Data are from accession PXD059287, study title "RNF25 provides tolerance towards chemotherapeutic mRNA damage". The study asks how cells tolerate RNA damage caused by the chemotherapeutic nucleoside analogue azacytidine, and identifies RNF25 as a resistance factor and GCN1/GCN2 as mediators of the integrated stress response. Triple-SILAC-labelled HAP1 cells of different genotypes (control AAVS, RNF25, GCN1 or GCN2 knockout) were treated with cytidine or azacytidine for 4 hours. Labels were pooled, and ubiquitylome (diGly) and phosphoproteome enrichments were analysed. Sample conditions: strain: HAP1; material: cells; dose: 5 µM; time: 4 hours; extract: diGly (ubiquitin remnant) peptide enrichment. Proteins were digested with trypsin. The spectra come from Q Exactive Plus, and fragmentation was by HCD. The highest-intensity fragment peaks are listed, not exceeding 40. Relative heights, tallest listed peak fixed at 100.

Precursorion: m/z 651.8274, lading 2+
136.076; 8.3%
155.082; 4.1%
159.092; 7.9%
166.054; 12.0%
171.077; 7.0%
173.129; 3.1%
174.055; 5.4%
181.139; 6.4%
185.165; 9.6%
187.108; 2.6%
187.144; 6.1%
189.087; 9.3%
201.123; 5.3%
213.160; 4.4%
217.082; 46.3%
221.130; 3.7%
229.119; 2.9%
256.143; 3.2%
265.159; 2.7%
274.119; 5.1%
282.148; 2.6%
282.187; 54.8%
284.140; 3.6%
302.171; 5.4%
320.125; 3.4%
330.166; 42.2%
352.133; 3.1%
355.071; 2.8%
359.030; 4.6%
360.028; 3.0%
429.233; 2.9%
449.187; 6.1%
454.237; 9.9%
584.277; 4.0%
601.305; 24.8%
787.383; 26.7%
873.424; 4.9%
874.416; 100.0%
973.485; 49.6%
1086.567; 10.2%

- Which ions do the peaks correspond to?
  m/z 181.139: y(1) +R[Label:13C(6)]
m/z 282.187: y(2) +T
m/z 454.237: y(4) +GD
m/z 601.305: y(5) +F
m/z 787.383: y(6) +W
m/z 874.416: y(7) +S
m/z 973.485: y(8) +V
m/z 1086.567: y(9) +I
m/z 217.082: b(2) +TD
m/z 330.166: b(3) +I
m/z 429.233: b(4) +V
m/z 265.159: y(2)-NH3
m/z 584.277: y(5)-NH3
m/z 189.087: a(2)
m/z 302.171: a(3)
m/z 185.165: int. IV-CO
m/z 187.108: int. VS
m/z 201.123: int. DI-CO
m/z 213.160: int. IV
m/z 229.119: int. DI
m/z 274.119: int. SW
m/z 320.125: int. FGD
m/z 159.092: immonium W

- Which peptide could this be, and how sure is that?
  TDIVSWFGDTR[Label:13C(6)]
Chance of being right: 99%

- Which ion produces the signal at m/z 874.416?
  m/z 874.416 is assigned as y(7), that is, the last 7 residues (SWFGDTR), charge 1+.

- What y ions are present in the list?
  y1, y2, y4, y5, y6, y7, y8 and y9.

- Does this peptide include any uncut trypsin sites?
  The peptide contains none.